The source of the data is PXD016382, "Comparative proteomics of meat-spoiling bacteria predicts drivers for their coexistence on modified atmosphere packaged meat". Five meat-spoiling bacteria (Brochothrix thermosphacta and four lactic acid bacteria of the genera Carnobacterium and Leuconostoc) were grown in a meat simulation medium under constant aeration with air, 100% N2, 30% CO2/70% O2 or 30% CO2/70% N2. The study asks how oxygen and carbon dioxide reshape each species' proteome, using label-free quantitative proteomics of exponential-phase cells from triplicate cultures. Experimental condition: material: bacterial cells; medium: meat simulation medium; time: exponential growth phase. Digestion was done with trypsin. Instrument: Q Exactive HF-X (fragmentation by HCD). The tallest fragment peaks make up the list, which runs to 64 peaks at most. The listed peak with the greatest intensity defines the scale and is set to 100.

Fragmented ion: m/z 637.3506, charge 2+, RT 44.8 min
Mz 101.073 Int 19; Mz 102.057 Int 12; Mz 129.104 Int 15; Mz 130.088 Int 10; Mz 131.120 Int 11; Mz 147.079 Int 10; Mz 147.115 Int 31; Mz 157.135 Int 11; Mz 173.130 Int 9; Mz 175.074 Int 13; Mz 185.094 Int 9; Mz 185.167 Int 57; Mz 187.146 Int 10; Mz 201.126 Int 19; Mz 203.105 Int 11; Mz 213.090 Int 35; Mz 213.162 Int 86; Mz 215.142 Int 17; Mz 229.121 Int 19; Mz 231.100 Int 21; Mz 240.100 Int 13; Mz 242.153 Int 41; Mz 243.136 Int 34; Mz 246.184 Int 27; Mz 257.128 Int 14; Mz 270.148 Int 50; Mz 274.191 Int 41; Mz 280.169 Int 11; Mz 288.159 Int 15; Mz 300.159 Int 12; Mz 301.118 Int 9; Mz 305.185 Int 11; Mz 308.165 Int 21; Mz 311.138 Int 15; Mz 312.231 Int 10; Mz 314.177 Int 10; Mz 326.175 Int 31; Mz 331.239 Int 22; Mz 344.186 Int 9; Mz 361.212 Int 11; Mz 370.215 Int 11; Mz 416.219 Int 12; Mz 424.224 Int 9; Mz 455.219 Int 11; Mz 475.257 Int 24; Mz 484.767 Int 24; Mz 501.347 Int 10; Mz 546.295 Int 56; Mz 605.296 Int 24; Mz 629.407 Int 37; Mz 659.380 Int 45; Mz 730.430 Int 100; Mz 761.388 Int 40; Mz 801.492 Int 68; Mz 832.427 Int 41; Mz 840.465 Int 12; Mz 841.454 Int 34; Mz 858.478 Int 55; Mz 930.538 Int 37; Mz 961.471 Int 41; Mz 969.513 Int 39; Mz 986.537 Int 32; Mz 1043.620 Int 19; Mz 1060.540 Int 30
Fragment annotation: Imm-Q at 101.07, y1-H2O at 129.10, y1-NH3 at 130.09, a2 at 147.08, y1 at 147.12, b2 at 175.07, y2 at 246.18, b3-H2O at 270.15, b3 at 288.16, internal-AND at 301.12, y3-NH3 at 344.19, y3 at 361.21, internal-IQQ at 370.22, b4 at 416.22, y4 at 475.26, y9-H2O++ at 484.77, y5 at 546.30, y6 at 659.38, y8-H2O at 840.47, y8-NH3 at 841.45, y8 at 858.48, y9-NH3 at 969.51, y9 at 986.54
Sequences that fit: {"SSIQQALANDVK": 0.99}
Modifications: none; Elemental formula: C53H92N16O20; Error: +15.1 ppm; Bonds covered: 9 of 11; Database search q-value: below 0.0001; Stretches of unproven order: Q5-A6
Probable co-eluting peptide: VLVEAGVSEDVR/2 at m/z 636.85, with b2 at 213.16, y2 at 274.19, b3 at 312.23, y5 at 605.30, y7 at 761.39, y8 at 832.43, y9 at 961.47, y10 at 1060.54